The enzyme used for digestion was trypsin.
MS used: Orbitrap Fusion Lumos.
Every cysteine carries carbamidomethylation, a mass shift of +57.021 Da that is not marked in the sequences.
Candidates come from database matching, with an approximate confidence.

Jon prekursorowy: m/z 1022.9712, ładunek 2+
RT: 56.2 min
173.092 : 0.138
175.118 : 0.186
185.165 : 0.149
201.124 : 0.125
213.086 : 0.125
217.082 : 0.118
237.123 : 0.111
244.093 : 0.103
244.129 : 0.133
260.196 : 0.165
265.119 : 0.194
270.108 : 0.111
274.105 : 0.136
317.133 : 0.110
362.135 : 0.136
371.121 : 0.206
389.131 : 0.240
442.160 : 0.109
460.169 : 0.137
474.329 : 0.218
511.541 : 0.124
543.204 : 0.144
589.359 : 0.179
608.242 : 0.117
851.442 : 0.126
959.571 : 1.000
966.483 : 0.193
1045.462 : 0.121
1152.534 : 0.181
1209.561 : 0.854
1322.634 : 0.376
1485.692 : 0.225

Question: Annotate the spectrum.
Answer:
- y2, 260.20
- y4, 474.33
- y5, 589.36
- y7, 851.44
- y8, 966.48
- y10, 1152.53
- y11, 1209.56
- y12, 1322.63
- y13, 1485.69
- b2, 173.09
- b3-NH3, 270.11
- b5-NH3, 442.16
- b6-NH3, 543.20
- DT internal, 217.08
- TY-CO internal, 237.12
- GGE internal, 244.09
- TY internal, 265.12
- GDT internal, 274.11

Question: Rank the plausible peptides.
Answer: ATNGDTYLGGEDFDN(+0.98)TLLK (prob. 98%)